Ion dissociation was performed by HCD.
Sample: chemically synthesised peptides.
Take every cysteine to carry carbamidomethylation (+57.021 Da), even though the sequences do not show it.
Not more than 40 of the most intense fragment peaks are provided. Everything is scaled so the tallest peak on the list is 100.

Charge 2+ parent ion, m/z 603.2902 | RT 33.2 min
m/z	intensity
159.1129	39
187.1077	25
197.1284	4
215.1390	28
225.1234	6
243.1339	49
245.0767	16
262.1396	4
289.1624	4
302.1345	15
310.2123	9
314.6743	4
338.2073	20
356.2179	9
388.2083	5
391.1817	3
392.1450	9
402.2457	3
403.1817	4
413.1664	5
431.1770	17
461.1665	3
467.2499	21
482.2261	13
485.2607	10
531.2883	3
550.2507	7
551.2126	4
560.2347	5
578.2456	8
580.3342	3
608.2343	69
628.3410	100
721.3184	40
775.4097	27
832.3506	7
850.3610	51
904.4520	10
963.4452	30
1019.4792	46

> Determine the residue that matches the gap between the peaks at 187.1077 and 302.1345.
They sit 115.0268 apart, and that matches aspartate (D) (residue mass 115.0269).

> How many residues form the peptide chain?
10 amino acid residues.

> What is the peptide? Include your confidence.
SVDEFPEINR
Confidence: probable, 90%

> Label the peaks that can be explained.
628.34,y5
243.13,internal EI
1019.48,y8
159.11,a2
215.14,internal EI-CO
775.41,y6
187.11,b2
431.18,b4
245.08,internal DE
302.13,b3
904.45,y7
392.15,internal DEF
578.25,b5
550.25,a5
225.12,internal EI-H2O
560.23,b5-H2O
413.17,b4-H2O
388.21,y6²⁺
314.67,y5²⁺
403.18,a4
289.16,y2
531.29,y4
402.25,y3

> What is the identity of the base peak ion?
m/z 628.3410 is y5: the last 5 residues (PEINR), charge 1+.